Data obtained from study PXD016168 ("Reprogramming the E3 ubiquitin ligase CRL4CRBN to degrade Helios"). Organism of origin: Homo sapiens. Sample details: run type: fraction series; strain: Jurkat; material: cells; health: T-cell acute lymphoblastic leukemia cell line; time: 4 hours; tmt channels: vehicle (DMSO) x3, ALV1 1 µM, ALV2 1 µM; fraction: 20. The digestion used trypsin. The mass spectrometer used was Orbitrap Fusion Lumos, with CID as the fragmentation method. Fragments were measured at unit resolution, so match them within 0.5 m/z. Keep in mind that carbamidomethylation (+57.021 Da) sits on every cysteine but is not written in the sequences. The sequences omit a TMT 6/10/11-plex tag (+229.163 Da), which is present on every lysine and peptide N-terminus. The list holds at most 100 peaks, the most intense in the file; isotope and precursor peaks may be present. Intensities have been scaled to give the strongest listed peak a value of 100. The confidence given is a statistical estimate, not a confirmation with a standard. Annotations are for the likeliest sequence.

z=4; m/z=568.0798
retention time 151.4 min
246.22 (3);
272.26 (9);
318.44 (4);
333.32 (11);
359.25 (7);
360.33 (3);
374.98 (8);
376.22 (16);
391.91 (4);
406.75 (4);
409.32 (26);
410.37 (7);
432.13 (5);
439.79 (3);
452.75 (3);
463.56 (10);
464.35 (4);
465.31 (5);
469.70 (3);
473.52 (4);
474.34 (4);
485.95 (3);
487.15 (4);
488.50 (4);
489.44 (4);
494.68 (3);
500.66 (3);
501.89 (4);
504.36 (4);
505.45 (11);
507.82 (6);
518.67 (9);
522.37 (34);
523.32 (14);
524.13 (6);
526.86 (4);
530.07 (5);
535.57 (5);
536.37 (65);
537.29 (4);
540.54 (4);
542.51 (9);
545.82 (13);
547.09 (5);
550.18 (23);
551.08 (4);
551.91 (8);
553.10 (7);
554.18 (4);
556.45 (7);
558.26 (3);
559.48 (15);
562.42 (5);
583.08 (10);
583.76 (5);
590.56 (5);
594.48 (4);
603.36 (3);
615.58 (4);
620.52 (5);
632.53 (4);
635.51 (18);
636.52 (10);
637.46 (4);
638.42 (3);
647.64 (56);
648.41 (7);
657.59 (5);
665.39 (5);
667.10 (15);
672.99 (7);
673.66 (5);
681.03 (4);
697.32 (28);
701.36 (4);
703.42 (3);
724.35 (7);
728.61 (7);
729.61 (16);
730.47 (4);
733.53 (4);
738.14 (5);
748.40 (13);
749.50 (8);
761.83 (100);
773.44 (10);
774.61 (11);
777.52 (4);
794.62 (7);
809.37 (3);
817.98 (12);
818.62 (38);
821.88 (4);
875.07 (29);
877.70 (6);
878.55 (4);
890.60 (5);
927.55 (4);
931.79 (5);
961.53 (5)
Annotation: 761.83 (b9^2), 647.64 (b7^2), 522.37 (y4), 697.32 (b8^2), 409.32 (y3), 635.51 (y5), 559.48 (a1), 667.10 (b13^3 or y11^2), 523.32 (y4 M+1), 748.40 (y6), 817.98 (b10^2), 583.08 (b6^2), 518.67 (b5^2), 272.26 (y2), 749.50 (y6 M+1), 410.37 (y3 M+1), 877.70 (y7), 878.55 (y7 M+1)
Likeliest peptide: KYGEVEEVEILLHPR
Match probability: 99%
PTMs: only the fixed ones | Theoretical neutral mass: 2268.2884 Da | Precursor error: +0.8 ppm | Matched intensity: 40% | Bond coverage: 9 of 14 | From protein: Histone-lysine N-methyltransferase SETD1A (SETD1A, O15047) | Protein positions: 116-130 | Precursor neutral mass: 2268.290 Da